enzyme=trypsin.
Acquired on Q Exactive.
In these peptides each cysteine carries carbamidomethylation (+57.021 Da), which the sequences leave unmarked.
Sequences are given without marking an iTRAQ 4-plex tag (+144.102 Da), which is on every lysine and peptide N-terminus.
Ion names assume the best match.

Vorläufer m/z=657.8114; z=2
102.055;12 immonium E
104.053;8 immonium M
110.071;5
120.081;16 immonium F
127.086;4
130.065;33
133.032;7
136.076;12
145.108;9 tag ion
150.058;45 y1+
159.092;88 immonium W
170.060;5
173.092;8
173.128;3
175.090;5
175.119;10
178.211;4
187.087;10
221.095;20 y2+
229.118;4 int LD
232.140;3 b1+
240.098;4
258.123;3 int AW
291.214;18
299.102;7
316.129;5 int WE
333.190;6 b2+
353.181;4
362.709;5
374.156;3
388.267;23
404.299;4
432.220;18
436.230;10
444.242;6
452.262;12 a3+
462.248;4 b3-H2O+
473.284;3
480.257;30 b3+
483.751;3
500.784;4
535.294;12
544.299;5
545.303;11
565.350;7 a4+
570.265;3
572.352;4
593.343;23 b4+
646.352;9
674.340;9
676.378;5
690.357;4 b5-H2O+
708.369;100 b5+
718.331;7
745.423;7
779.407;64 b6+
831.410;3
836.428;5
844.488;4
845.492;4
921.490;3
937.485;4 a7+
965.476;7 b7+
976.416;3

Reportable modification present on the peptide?
None.

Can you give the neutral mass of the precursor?
A neutral mass of 1313.608 Da follows from (m/z − 1.00728) × 2.

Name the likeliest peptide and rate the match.
1. STFLDAWEAM [0.99]